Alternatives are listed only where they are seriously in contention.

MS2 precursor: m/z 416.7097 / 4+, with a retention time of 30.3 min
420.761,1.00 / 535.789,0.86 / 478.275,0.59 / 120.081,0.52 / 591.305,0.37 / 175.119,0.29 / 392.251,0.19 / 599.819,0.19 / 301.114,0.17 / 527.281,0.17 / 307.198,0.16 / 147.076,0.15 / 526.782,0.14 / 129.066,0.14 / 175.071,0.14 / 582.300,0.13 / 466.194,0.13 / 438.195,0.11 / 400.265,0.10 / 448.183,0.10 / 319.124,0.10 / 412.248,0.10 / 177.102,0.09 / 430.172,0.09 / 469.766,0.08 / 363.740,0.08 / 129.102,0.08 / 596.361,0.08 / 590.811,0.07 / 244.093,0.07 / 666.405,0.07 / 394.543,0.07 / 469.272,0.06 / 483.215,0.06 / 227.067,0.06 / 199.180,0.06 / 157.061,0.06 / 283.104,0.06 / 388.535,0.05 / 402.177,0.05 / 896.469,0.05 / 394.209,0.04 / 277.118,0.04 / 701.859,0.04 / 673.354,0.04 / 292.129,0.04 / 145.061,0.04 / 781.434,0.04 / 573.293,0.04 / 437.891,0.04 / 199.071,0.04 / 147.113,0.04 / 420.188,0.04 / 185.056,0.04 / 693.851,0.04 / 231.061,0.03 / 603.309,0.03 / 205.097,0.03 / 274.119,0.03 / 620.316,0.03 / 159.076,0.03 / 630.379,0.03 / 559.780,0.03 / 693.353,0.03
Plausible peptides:
  SSSGFQDDGGLGRPKR, 99%
Mods: none
Formula: C68H110N24O25
Calculated monoisotopic mass: 1662.8074 Da
Mass error: +1.4 ppm
Intensity explained: 82%
Bonds covered: 12 of 15
Protein match: Cancer/testis antigen 55 (CT55, Q8WUE5)
Organism: Homo sapiens
Observed mass: 1662.810 Da
Order taken from the database: G12-R13, P14-K15
Fragment annotation: {"120.081": "imm. F", "145.061": "int. SG", "147.076": "a(2)", "157.061": "b(2)-H2O", "175.071": "b(2)", "175.119": "y(1)", "177.102": "int. GF-CO", "205.097": "int. GF", "231.061": "int. DD", "244.093": "b(3)-H2O", "274.119": "int. SGF-H2O", "292.129": "int. SGF", "301.114": "b(4)-H2O", "307.198": "y(5)++", "319.124": "b(4)", "363.740": "y(6)++", "392.251": "y(7)++", "400.265": "y(3)", "412.248": "y(8)-NH3++", "420.188": "int. SGFQ", "420.761": "y(8)++", "438.195": "a(5)", "448.183": "b(5)-H2O", "466.194": "b(5)", "469.272": "y(9)-H2O++", "469.766": "y(9)-NH3++", "478.275": "y(9)++", "526.782": "y(10)-H2O++", "527.281": "y(10)-H2O++ 13C", "535.789": "y(10)++", "590.811": "y(11)-H2O++", "591.305": "y(11)-NH3++", "596.361": "y(5)-NH3", "599.819": "y(11)++", "673.354": "y(12)++", "693.353": "y(13)-NH3++", "693.851": "y(13)-NH3++ 13C", "701.859": "y(13)++"}

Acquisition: Taxonomy: Homo sapiens. Cleaved with trypsin. Fragmentation method: HCD.